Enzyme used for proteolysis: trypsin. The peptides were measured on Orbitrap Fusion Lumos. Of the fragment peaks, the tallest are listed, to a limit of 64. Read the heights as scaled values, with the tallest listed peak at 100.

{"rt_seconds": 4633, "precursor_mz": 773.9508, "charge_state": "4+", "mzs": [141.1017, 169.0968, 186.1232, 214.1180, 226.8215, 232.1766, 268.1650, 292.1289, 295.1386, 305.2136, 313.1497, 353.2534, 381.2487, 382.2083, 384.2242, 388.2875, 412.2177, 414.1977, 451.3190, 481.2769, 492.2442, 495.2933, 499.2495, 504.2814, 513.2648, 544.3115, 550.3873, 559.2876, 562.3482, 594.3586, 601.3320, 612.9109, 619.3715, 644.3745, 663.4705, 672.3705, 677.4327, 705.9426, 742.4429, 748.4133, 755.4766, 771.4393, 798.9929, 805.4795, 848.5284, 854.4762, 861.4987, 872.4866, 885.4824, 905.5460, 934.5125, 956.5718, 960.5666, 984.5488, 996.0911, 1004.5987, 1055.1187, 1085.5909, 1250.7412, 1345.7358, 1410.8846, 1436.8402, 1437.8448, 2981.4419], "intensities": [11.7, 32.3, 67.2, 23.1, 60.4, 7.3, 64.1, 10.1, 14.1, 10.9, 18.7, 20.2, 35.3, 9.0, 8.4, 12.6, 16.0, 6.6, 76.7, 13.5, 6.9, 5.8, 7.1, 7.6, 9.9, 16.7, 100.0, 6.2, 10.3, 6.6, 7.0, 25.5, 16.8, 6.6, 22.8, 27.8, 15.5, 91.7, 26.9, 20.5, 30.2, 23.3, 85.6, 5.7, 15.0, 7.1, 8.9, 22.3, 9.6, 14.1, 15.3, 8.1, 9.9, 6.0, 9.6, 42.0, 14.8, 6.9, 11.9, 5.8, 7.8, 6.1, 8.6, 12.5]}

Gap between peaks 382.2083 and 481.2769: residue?
gap=99.0686; residue=valine (V); residue mass=99.0684

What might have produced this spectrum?
NVPAVIYGAVTPTNVSVGEK(+304.21)EIVK(+304.21) (99%)

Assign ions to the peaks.
internal PA-CO 141.10 | internal PA 169.10 | a2 186.12 | b2 214.12 | internal VPA 268.17 | internal YGA 292.13 | internal PTN-H2O 295.14 | intact tag 305.21 | internal PTN 313.15 | internal PAVI 381.25 | b4 382.21 | internal PTNV 412.22 | internal TPTN 414.20 | y1 451.32 | b5 481.28 | internal PTNVS 499.25 | internal PAVIY 544.31 | y2 550.39 | internal EK(+304.21) 562.35 | b6 594.36 | internal PAVIYG 601.33 | y5²⁺ 612.91 | internal GEK(+304.21) 619.37 | y3 663.47 | y6²⁺ 677.43 | y7²⁺ 705.94 | internal GEK(+304.21)E 748.41 | y8²⁺ 755.48 | y9²⁺ 798.99 | y10²⁺ 848.53 | b9 885.48 | y11²⁺ 905.55 | y22³⁺ 960.57 | b10 984.55 | y13-NH3²⁺ 996.09 | y13²⁺ 1004.60 | y14²⁺ 1055.12 | b11 1085.59 | y7 1410.88